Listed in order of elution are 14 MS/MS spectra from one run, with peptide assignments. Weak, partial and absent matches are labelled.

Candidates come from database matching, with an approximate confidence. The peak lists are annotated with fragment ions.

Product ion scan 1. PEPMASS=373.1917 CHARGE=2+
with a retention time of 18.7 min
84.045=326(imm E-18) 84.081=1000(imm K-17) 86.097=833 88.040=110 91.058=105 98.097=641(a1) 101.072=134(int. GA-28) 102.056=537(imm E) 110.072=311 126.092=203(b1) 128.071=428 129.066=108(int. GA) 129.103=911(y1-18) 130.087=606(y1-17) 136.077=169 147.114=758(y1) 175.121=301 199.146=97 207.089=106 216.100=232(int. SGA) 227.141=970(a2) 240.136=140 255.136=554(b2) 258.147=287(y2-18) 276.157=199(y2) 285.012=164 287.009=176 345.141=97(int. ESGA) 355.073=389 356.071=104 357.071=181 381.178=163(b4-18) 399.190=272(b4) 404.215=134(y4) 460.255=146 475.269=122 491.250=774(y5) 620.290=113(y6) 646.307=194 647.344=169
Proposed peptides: {"(+26)-VESGAEK": "high, 85%"}
Precursor error: +4.6 ppm
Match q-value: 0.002

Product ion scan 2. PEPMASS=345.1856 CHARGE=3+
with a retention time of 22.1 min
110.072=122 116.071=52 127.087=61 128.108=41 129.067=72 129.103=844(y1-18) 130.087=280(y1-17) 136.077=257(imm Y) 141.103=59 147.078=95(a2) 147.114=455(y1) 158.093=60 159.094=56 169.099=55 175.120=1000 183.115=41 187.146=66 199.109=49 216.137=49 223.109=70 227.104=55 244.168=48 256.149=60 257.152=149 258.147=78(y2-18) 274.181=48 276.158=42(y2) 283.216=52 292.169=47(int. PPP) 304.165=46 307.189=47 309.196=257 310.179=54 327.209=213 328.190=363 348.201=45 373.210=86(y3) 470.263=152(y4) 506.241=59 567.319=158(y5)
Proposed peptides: {"SSYKPPPEK isolated at M+1": "very high, 99%"}
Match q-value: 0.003

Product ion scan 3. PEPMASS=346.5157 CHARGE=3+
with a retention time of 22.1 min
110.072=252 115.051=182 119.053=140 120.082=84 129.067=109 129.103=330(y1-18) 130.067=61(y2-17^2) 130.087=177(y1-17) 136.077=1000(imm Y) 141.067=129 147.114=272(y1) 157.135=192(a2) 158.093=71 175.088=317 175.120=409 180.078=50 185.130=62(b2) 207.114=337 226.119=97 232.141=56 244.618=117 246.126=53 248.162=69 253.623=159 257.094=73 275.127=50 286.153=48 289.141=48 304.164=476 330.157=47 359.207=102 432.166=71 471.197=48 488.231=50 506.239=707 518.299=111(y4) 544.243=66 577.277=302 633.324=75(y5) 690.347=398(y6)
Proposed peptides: {"LAYGDGK(cam)EK": "moderate, 70%"}

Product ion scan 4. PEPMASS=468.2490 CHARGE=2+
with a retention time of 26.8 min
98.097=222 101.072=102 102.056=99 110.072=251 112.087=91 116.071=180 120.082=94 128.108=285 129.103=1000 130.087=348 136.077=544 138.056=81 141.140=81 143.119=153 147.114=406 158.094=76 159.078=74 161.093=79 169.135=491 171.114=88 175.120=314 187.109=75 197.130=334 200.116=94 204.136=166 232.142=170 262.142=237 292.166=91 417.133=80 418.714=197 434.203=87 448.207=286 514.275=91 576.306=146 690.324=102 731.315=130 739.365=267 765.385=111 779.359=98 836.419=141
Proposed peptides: not identified

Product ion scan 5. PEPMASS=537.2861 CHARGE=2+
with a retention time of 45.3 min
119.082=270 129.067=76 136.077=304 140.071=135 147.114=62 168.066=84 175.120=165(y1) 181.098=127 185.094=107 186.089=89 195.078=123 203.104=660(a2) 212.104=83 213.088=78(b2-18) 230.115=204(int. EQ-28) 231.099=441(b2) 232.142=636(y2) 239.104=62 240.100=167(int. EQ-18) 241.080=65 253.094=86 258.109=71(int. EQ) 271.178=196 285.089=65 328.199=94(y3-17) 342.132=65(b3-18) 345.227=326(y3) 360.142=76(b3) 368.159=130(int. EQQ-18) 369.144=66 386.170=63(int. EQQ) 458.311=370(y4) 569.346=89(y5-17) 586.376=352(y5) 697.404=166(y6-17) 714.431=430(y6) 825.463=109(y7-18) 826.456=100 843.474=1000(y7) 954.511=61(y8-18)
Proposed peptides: {"TQ(deam)EQQLIGR": "high, 95%"}
Precursor error: +5.9 ppm
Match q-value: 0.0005

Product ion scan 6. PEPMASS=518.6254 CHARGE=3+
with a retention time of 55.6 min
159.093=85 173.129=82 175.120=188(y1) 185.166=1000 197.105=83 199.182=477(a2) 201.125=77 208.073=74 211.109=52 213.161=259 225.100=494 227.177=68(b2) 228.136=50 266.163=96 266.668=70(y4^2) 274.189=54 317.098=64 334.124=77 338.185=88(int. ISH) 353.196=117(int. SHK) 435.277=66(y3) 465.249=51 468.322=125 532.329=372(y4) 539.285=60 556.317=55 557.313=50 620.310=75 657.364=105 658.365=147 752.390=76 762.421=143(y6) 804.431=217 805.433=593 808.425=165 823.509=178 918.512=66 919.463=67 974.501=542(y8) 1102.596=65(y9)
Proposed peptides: {"LISHKPDTEPFLR isolated at M+1": "very high, 99%"}
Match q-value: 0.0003

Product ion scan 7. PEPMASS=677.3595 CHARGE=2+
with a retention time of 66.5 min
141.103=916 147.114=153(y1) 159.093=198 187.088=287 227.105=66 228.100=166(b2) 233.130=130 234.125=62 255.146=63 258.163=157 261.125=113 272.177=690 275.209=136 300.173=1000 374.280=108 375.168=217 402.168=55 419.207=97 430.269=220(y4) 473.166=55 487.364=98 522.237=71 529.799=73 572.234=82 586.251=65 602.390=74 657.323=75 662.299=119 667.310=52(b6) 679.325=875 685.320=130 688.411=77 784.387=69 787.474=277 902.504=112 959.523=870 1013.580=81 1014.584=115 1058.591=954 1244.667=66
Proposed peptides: {"(ac)-GQNPEVSGIPSVK": "very low, 30%"}

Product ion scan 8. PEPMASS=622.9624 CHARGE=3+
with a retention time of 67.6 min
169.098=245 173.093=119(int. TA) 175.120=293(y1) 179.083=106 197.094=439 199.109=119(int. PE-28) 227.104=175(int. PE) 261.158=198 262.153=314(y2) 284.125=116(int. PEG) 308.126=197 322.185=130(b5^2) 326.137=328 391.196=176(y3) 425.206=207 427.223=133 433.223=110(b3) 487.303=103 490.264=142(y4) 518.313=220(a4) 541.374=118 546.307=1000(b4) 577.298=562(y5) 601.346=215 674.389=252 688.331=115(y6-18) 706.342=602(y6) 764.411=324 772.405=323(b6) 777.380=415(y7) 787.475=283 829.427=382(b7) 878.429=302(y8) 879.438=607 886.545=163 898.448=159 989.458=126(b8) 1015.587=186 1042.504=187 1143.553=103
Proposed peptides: {"(ac)-RYALPEGC(cam)TAESVESR": "high, 85%"}
Precursor error: +4.1 ppm
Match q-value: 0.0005

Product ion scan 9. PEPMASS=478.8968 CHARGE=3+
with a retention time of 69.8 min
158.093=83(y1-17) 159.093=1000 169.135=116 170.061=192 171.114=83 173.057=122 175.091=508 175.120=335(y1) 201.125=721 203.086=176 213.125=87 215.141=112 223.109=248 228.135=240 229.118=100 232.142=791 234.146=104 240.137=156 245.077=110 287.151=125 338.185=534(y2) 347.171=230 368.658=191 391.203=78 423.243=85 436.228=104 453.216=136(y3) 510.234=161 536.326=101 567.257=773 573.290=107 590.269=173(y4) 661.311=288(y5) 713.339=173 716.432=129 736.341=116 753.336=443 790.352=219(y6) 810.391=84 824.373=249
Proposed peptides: {"NGLEDLEAHDYR isolated at M+3": "high, 85%", "N(deam)GLEDLEAHDYR isolated at M+2": "very low, 15%"}
A deamidated peptide is hard to tell from a heavier isotope of the unmodified one.
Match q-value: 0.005

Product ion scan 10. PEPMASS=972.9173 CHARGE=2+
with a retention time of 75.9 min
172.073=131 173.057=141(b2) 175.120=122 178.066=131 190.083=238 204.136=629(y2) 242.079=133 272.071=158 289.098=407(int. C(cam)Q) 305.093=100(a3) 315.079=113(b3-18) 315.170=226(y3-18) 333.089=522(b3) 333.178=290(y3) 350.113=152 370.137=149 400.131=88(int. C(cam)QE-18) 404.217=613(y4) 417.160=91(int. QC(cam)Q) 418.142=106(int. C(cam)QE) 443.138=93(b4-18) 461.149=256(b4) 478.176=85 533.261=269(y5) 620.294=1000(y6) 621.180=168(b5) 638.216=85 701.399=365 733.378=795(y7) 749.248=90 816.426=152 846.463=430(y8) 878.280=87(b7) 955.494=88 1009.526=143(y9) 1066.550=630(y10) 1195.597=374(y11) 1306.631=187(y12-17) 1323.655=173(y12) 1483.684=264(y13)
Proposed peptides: {"DGC(cam)QC(cam)QEGYILSEAEGK isolated at M+1": "very high, 99%"}
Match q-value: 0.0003

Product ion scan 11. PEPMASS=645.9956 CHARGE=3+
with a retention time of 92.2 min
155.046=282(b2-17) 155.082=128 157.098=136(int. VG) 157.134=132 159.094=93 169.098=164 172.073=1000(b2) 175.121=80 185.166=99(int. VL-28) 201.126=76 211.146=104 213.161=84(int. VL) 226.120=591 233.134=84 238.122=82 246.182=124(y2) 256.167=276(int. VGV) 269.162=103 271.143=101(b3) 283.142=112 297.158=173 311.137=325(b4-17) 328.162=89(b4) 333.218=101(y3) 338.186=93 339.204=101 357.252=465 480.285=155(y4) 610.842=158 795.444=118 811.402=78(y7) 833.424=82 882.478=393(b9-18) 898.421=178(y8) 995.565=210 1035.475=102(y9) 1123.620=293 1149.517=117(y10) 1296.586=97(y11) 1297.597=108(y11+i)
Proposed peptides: {"GNVGVVLFNHSDTDFSVK isolated at M+1": "very high, 99%"}
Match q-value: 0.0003

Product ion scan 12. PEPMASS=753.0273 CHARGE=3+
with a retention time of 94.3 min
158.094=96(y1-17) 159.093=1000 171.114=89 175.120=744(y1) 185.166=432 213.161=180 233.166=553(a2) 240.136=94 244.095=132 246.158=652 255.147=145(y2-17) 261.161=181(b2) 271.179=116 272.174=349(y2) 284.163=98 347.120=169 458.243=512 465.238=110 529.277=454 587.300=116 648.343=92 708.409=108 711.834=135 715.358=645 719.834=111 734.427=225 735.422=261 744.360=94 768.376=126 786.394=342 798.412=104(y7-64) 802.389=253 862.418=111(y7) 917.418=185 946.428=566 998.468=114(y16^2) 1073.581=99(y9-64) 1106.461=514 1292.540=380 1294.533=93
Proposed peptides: {"LFEDEEQDLFKDM(ox)QSLPR isolated at M+1": "low, 60%"}

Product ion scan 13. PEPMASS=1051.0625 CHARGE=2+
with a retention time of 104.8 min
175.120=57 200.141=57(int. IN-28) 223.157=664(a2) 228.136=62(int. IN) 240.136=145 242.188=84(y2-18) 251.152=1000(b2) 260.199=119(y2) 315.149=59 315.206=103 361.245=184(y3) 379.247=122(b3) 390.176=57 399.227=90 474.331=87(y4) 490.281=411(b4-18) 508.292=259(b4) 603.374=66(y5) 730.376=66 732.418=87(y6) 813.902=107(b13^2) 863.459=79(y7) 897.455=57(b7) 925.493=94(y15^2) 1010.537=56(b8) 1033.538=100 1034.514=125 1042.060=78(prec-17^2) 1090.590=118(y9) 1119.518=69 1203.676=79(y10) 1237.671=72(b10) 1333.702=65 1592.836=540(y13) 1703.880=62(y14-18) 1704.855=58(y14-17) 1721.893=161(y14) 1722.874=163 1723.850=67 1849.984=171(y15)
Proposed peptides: {"HLKEPYEINLMEELTLK isolated at M+1": "very high, 99%"}
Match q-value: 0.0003

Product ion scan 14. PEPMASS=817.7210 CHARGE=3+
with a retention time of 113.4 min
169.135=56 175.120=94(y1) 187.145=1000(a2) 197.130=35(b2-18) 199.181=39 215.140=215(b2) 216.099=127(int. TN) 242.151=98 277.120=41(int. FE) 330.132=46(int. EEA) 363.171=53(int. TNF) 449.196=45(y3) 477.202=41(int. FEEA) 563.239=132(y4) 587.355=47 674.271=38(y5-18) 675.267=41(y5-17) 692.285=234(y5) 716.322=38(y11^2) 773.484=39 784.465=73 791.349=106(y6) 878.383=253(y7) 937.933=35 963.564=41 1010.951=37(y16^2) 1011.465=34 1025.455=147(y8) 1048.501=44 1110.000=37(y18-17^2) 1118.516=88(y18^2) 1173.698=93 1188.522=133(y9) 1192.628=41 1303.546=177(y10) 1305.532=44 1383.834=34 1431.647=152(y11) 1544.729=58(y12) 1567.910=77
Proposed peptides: {"TITNFEEAIKDYFSVENNC(cam)R isolated at M+1": "very high, 99%"}
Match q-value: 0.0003

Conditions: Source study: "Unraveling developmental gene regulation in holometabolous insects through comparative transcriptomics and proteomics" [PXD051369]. organism=Bombyx mori. For digestion, trypsin was used. Instrument = Orbitrap Exploris 480; fragmentation = HCD.